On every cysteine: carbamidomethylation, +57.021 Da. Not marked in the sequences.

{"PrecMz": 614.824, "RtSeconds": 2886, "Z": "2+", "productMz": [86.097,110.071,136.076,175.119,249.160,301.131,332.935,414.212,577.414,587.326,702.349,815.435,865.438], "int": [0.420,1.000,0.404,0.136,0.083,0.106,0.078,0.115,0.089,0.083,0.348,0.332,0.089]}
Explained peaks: y1+ at 175.119, y5+ at 587.326, y6+ at 702.349, y7+ at 815.435, b3+ at 414.212, a2+ at 249.160, internal YH at 301.131, imm L/I at 86.097, imm H at 110.071, imm Y at 136.076
Interpretation: LYHLDLNGQR
Match probability: 80%
Other contenders: LYHIDLNGQR [10%]
The sequence fits with Ile and with Leu.
Measured neutral mass: 1227.633 Da

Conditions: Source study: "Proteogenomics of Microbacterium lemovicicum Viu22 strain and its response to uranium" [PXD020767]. The biological source of the sample is Microbacterium sp. LEw-1055. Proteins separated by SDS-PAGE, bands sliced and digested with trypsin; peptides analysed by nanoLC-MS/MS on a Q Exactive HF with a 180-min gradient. The sample: strain: Viu22. Proteins were subjected to digestion with trypsin. The mass spectrometer used for acquisition was Q Exactive HF.